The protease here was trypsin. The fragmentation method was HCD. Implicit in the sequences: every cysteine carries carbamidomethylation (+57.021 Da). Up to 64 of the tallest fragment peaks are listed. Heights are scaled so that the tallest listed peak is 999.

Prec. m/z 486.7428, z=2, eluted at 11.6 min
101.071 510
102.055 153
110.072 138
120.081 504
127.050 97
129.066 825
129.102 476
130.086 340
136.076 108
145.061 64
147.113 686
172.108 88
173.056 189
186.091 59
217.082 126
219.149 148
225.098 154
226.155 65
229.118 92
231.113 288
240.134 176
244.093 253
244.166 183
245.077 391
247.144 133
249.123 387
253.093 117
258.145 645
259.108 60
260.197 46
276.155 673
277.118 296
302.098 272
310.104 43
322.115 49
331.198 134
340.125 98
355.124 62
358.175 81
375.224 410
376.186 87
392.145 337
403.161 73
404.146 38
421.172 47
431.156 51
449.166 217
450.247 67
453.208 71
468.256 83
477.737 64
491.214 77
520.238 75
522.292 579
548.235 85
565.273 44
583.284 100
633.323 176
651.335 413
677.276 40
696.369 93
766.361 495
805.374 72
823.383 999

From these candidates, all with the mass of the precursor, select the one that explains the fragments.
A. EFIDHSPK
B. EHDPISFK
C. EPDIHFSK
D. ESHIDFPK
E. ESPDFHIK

Answer: A (EFIDHSPK). b and y ions that find a matching peak: 7 for A, 1 for B, 1 for C, 3 for D and 3 for E.

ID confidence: 0.99
Peak identities: 102.06: a1 | 110.07: immonium H | 120.08: immonium F | 129.10: y1-H2O | 130.09: y1-NH3 | 147.11: y1 | 226.16: y2-H2O | 244.17: y2 | 249.12: a2 | 259.11: b2-H2O | 277.12: b2 | 322.12: int(DHS-H2O) | 331.20: y3 | 340.13: int(DHS) | 376.19: int(FID) | 450.25: y4-H2O | 453.21: int(IDHS) | 468.26: y4 | 477.74: p-H2O++ | 565.27: y5-H2O | 583.28: y5 | 696.37: y6